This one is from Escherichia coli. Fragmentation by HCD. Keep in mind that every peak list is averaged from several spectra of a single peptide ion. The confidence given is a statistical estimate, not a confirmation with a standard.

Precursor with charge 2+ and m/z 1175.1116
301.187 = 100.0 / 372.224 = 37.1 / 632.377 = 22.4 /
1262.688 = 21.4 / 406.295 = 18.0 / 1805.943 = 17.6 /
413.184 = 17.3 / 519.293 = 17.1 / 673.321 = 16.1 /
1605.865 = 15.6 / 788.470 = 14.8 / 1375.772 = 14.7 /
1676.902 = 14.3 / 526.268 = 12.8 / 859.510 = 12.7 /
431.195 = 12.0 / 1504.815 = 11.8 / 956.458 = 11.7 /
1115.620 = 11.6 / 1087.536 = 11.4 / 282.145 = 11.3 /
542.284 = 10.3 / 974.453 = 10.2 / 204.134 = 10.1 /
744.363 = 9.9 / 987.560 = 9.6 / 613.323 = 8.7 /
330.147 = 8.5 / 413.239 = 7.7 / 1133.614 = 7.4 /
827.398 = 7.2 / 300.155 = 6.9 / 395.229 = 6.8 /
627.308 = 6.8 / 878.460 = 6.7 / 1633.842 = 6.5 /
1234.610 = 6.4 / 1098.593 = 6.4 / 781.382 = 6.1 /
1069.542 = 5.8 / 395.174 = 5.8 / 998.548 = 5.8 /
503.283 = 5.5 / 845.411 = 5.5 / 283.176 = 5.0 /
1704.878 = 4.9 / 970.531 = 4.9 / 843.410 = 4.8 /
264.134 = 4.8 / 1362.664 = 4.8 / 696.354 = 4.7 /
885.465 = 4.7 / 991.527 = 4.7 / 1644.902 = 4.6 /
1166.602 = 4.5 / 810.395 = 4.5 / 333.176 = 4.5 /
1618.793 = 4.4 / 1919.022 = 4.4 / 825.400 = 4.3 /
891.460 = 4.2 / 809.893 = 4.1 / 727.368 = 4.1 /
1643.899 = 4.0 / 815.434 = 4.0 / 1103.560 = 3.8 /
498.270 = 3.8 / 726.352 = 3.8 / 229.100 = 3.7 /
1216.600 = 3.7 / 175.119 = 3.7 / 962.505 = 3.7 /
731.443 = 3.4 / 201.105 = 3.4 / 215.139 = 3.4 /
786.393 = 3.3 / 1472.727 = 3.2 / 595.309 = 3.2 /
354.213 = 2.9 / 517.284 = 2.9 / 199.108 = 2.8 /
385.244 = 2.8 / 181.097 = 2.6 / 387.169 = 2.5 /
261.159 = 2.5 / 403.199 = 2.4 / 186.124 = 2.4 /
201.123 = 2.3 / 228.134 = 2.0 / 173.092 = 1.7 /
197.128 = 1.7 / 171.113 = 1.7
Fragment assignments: 204.134: y2, 301.187: y3, 372.224: y4, 519.293: y5, 632.377: y6, 731.443: y7, 788.470: y8, 859.510: y9, 987.560: y10, 1115.620: y11, 1262.688: y12, 1375.772: y13, 1504.815: y14, 1605.865: y15, 1676.902: y16, 1805.943: y17, 1919.022: y18, 229.100: b2, 330.147: b3, 431.195: b4, 673.321: b6, 744.363: b7, 845.411: b8, 974.453: b9, 1087.536: b10, 1234.610: b11, 1362.664: b12, 1618.793: b15, 186.124: y2-H2O, 283.176: y3-H2O, 354.213: y4-H2O, 970.531: y10-NH3, 1098.593: y11-NH3, 413.184: b4-H2O, 526.268: b5-H2O, 726.352: b7-H2O, 827.398: b8-H2O, 1216.600: b11-H2O, 1472.727: b13-H2O, 201.105: a2, 403.199: a4, 1166.602: precursor-NH3++, 171.113: int PT-CO, 173.092: int AT, 181.097: int PT-H2O, 197.128: int TI-H2O, 199.108: int PT, 215.139: int TI, 228.134: int AGV, 261.159: int LF, 282.145: int PTT-H2O, 300.155: int PTT, 413.239: int PTTI, 517.284: int LFQQ, 542.284: int PTTIE, 613.323: int PTTIEA
Proposed peptides:
1. MPTTIEATELFQQAGVLFAPGK 0.98
Chemical formula: C107H169N25O32S; Calculated mass: 2348.2086 Da; Intensity explained: 75%; Protein match: NADP-specific glutamate dehydrogenase (gdhA, P00370); Position in protein: 349-370; Species: Escherichia coli